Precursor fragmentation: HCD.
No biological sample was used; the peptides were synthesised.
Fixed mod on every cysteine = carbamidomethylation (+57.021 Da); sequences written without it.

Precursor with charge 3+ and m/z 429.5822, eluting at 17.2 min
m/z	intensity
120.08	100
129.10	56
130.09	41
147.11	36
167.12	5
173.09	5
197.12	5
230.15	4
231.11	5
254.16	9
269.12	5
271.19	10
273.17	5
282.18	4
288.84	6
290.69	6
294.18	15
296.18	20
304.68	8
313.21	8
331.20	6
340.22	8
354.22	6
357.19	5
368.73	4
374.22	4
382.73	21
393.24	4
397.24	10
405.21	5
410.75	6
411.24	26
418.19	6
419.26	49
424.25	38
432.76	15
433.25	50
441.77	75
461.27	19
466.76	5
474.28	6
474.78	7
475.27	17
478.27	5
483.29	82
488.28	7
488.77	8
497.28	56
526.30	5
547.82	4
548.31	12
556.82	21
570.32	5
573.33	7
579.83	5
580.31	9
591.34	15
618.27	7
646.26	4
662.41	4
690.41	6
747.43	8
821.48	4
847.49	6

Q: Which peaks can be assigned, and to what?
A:
147.11 → y_1
294.18 → y_2
580.31 → y_5
313.21 → b_2
254.16 → b_4++
304.68 → b_5++
354.22 → b_6++
382.73 → b_7++
433.25 → b_8++
497.28 → b_9++
129.10 → y_1-H2O
130.09 → y_1-NH3
405.21 → y_3-NH3
556.82 → y_10-H2O++
296.18 → b_2-NH3
393.24 → b_3-NH3
197.12 → b_3-NH3++
591.34 → b_5-NH3
690.41 → b_6-NH3
747.43 → b_7-NH3
374.22 → b_7-NH3++
847.49 → b_8-H2O
424.25 → b_8-H2O++
488.28 → b_9-H2O++
488.77 → b_9-NH3++
120.08 → Imm-F

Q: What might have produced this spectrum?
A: RRPPTVGTQFK
Probability correct: 99%